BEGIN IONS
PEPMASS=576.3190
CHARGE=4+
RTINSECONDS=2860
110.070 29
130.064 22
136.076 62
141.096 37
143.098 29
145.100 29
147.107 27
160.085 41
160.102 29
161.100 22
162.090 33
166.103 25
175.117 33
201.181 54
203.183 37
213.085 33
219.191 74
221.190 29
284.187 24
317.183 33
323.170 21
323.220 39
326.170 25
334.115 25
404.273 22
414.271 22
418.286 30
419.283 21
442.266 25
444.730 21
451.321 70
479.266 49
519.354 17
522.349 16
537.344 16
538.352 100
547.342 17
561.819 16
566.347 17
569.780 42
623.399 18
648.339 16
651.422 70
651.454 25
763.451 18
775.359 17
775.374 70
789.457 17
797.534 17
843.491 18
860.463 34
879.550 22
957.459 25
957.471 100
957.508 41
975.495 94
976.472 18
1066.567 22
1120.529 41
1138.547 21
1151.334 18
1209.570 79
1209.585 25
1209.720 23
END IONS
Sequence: [iTRAQ8plex]-HSMDLSYALETVLSK[iTRAQ8plex] (secure)
Mods: an iTRAQ 8-plex tag on the N-terminus and an iTRAQ 8-plex tag on K15
Elemental formula: C88[13C]14H168N24[15N]2O31S
Bond coverage: 9 of 14
Species: Mus musculus
Precursor neutral mass: 2301.247 Da
Residues the ladder does not order: S2-D4, L9-V12
Annotated peaks:
y2	538.352
b6-H2O	957.471
b6	975.495
b4	775.374
y1	451.321
y3	651.422
imm. Y	136.076
b7^2	569.780
b7-H2O	1120.529
imm. H	110.070
b1	442.266
b8	1209.585
a1	414.271
b5^2	444.730
b7	1138.547
y7^2	547.342

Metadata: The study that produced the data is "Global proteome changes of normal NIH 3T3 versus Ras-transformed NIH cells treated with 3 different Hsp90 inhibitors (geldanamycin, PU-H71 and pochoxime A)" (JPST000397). The sample was sourced from Mus musculus. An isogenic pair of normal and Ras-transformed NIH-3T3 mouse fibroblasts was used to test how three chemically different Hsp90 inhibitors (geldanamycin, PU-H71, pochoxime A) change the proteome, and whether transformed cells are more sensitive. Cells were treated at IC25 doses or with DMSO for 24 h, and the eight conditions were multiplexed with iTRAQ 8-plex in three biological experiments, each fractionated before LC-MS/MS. Sample conditions: material: cultured fibroblast cells; time: 24 h treatment; medium: DMEM with 10% fetal bovine serum; mixed in run: normal NIH-3T3 and Ras-transformed NIH-3T3 cells treated with vehicle (DMSO), geldanamycin, PU-H71 or pochoxime A. Digestion of the proteins employed trypsin. Source instrument: TripleTOF 5600.